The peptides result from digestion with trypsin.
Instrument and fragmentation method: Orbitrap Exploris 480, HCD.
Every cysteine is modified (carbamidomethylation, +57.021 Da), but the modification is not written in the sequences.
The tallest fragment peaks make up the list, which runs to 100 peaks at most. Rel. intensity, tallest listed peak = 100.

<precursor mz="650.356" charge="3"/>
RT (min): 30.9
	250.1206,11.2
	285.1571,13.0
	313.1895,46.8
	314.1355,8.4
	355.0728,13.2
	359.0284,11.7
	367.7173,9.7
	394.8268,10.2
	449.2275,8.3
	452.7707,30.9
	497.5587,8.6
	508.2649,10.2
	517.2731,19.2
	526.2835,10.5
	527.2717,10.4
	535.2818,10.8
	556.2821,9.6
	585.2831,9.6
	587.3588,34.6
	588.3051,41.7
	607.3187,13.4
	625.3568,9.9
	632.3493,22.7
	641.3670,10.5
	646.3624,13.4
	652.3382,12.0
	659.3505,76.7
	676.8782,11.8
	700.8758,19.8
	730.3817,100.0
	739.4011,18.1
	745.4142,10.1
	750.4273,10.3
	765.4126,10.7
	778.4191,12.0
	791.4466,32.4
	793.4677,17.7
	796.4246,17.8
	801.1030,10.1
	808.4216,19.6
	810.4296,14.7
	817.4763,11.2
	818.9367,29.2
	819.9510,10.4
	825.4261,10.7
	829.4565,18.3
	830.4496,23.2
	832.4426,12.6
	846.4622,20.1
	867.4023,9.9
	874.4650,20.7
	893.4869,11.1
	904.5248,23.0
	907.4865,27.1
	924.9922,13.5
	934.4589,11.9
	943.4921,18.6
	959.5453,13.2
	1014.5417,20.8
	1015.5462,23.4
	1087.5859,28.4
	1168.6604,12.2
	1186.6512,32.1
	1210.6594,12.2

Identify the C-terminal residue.
R, that is, arginine.

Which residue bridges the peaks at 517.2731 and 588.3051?
The residue mass of alanine (A) is 71.0371, which matches the gap of 71.0320.

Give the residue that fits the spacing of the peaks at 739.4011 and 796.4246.
For a gap of 57.0235, the match is glycine (G), with residue mass 57.0215.

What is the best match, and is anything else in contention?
{"ALQPESLGPLNVAAAEVNR": 0.99}

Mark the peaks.
517.2731 -> y4 | 588.3051 -> y5 | 659.3505 -> y6 | 730.3817 -> y7 | 829.4565 -> y8 | 943.4921 -> y9 | 1210.6594 -> y12 | 818.9367 -> y16^2+ | 313.1895 -> b3 | 739.4011 -> b7 | 796.4246 -> b8 | 893.4869 -> b9 | 810.4296 -> y16-NH3^2+ | 874.4650 -> y17-NH3^2+ | 778.4191 -> b8-H2O | 285.1571 -> internal-NVA | 314.1355 -> internal-PES

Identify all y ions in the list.
y4, y5, y6, y7, y8, y9, y12 and y16.

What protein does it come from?
tRNA pseudouridine synthase D (truD, Q1D5D5), residues 114 to 132.